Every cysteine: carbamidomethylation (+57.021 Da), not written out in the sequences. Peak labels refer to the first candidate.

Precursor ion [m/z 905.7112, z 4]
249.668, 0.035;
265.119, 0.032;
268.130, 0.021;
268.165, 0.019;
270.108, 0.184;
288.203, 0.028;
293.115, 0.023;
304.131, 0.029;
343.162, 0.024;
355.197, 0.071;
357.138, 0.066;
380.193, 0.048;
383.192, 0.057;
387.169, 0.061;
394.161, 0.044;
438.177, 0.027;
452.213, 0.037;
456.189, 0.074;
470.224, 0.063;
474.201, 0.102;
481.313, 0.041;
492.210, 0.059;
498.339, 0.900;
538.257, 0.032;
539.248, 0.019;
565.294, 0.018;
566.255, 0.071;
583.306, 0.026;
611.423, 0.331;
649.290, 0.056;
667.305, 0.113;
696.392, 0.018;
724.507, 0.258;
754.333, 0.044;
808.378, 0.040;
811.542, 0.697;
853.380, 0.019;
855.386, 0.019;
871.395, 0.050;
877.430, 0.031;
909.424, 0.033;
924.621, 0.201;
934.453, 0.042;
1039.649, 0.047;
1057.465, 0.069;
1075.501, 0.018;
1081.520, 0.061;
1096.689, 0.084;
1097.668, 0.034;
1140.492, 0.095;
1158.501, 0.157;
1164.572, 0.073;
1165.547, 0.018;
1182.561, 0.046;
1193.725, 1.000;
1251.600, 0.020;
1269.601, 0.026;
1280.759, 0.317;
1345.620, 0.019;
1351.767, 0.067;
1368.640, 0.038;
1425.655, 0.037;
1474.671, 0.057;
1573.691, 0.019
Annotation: 265.119 = int. TY, 268.165 = int. PLG, 270.108 = int. PGD, 288.203 = y2, 293.115 = int. YE, 304.131 = b3, 343.162 = int. TSPG, 357.138 = int. SPGD, 380.193 = int. PGPQ, 383.192 = int. PGDI, 387.169 = b4-H2O, 394.161 = int. TYE, 470.224 = int. PGDIS, 474.201 = b5-H2O, 481.313 = y4-NH3, 492.210 = b5, 498.339 = y4, 566.255 = int. PGPQGE, 583.306 = int. PGDISL, 611.423 = y5, 724.507 = y6, 811.542 = y7, 853.380 = b9-H2O, 871.395 = b9, 924.621 = y8, 1039.649 = y9, 1057.465 = b11, 1140.492 = b12-H2O, 1158.501 = b12, 1193.725 = y11, 1280.759 = y12, 1368.640 = b14, 1425.655 = b15
Candidates, best first:
* AMTTSPGPQGETPLGFTYETTTASPGDISLIPILR, probability 0.99
Modified residues: none | Mass error: +0.8 ppm | Matched intensity: 80% | Bonds covered: 16 of 34 | From protein: uracil phosphoribosyltransferase (SMACR_00078, A0A8S8ZHV5) | Residues whose order the peaks leave open: A1-T3, T4-S5, P6-Q9, G10-E11, P13-L14, F16-A23, P25-G26, P32-I33, L34-R35

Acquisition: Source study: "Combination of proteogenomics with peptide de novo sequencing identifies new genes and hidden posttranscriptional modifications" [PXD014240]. The sample comes from Sordaria macrospora. Proteolysis was carried out with trypsin.